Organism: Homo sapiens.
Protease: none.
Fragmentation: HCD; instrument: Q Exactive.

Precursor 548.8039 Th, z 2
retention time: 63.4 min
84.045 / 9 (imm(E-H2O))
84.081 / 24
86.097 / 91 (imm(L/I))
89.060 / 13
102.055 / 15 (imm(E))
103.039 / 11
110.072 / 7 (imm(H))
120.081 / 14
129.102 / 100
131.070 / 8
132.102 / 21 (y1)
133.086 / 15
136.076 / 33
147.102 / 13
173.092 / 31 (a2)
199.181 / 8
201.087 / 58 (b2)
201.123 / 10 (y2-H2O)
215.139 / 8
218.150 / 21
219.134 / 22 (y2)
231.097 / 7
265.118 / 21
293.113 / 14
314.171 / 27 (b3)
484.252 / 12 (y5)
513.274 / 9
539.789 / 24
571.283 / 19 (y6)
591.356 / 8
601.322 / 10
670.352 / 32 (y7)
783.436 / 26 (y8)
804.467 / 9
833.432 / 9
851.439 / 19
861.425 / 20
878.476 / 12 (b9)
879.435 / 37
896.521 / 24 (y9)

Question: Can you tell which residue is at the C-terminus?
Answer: L/I, leucine or isoleucine.

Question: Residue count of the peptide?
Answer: Peptide length = 11 residues.

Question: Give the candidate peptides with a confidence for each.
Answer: AELLVSHGASL (0.99)

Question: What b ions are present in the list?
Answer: b2, b3 and b9.